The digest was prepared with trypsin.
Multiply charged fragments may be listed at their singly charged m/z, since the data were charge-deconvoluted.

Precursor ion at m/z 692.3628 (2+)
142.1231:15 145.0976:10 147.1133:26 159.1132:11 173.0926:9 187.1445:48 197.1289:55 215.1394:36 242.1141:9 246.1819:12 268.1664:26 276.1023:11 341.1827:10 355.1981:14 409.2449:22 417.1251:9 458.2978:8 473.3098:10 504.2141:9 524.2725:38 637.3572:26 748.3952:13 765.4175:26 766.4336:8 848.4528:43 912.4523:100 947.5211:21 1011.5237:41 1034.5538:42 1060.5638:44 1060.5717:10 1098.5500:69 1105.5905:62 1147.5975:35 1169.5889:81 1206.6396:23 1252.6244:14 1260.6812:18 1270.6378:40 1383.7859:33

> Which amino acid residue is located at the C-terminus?
K, that is, lysine.

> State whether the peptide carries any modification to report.
Yes, the peptide has oxidation on M6.

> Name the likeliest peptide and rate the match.
1. ITASVM[Oxidation]QIDYVK: 0.99

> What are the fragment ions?
145.10 (int(TA-CO)), 147.11 (y1), 173.09 (int(TA)), 187.14 (a2), 197.13 (b2-H2O), 215.14 (b2), 246.18 (y2), 268.17 (b3-H2O), 276.10 (int(M[Oxidation]Q)), 355.20 (b4-H2O), 409.24 (y3), 504.21 (int(M[Oxidation]QID)), 524.27 (y4), 637.36 (y5), 748.40 (y6-NH3), 765.42 (y6), 848.45 (y7-CH4SO), 912.45 (y7), 947.52 (y8-CH4SO), 1011.52 (y8), 1034.55 (y9-CH4SO), 1098.55 (y9), 1105.59 (y10-CH4SO), 1169.59 (y10), 1206.64 (y11-CH4SO), 1252.62 (y11-H2O), 1270.64 (y11)

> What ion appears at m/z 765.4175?
The peak at m/z 765.4175 is y6: the last 6 residues (QIDYVK), charge 1+.

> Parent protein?
Trifunctional enzyme subunit alpha, mitochondrial (LOC113493488, A0A7E5VG73, Trichoplusia ni), residues 266 to 277.

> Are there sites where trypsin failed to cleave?
Missed sites: 0.

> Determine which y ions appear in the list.
y1, y2, y3, y4, y5, y6, y7, y8, y9, y10 and y11.